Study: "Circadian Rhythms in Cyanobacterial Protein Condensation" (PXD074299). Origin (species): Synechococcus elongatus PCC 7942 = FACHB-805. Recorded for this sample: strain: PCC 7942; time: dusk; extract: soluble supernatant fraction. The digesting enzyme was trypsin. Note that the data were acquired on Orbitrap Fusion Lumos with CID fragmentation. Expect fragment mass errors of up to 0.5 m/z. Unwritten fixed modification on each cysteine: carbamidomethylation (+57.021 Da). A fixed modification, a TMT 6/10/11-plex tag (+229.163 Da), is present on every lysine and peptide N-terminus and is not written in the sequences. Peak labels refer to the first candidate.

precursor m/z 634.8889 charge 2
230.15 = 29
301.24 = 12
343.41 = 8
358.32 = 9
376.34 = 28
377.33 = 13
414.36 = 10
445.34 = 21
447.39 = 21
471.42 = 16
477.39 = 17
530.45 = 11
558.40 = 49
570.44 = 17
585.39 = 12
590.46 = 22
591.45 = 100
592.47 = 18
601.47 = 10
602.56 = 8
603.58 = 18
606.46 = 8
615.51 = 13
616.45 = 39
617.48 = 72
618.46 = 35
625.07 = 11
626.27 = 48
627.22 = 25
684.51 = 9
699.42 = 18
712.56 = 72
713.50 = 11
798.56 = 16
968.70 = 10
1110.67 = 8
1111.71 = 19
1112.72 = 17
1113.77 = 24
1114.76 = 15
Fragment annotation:
| m/z | ion |
|---|---|
| 376.34 | y1 +K |
| 570.44 | y3 +PP |
| 684.51 | y5 +GG |
| 798.56 | y6 +N |
| 968.70 | y8 +GI |
| 301.24 | b1 +A |
| 358.32 | b2 +G |
| 471.42 | b3 +I |
| 585.39 | b4 +N |
| 699.42 | b6 +GG |
| 626.27 | parent-H2O++ |
Candidate: AGINGGPPK
Confidence in the match: very strong
Not ruled out: none
Chemical formula: C51[13C]8H99N13[15N]2O15
Intensity explained: 21%
Cleavages seen: 6 of 8
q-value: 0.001
Observed mass: 1267.763 Da
Order not fixed by the main ion series: none